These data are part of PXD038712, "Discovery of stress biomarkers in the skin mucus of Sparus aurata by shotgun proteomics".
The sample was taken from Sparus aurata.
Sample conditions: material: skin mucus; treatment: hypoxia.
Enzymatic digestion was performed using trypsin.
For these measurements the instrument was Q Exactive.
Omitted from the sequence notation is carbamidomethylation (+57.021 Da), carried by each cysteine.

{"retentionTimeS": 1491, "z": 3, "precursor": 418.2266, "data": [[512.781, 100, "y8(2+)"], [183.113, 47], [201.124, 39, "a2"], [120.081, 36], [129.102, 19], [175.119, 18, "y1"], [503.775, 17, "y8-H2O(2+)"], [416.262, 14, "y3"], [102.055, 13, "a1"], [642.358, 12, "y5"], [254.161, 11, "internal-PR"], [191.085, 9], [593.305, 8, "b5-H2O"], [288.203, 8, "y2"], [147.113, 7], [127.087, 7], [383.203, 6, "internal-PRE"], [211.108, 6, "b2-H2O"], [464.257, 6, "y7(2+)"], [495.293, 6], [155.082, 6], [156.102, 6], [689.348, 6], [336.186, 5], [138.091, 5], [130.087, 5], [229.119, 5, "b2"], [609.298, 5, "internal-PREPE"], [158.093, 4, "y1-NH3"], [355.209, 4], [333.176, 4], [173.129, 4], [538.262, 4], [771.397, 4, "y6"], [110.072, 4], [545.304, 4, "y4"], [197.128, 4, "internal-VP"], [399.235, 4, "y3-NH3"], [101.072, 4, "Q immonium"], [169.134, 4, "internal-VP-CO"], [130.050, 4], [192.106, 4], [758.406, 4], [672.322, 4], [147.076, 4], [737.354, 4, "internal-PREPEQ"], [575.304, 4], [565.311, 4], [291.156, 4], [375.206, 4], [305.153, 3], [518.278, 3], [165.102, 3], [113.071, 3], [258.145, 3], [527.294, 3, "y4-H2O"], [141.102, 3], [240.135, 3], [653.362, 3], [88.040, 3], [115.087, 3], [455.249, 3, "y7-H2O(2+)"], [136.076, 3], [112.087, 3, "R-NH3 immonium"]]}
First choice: EVPREPEQLR (prob. 99%)
Modifications: none; Chemical formula: C53H89N17O18; Calculated mass: 1251.6571 Da; Explained intensity: 55%; Backbone bonds with an ion: 8 of 9; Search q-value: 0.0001; Species: Sparus aurata; Measured neutral mass: 1251.658 Da; Residues the ladder does not order: E1-V2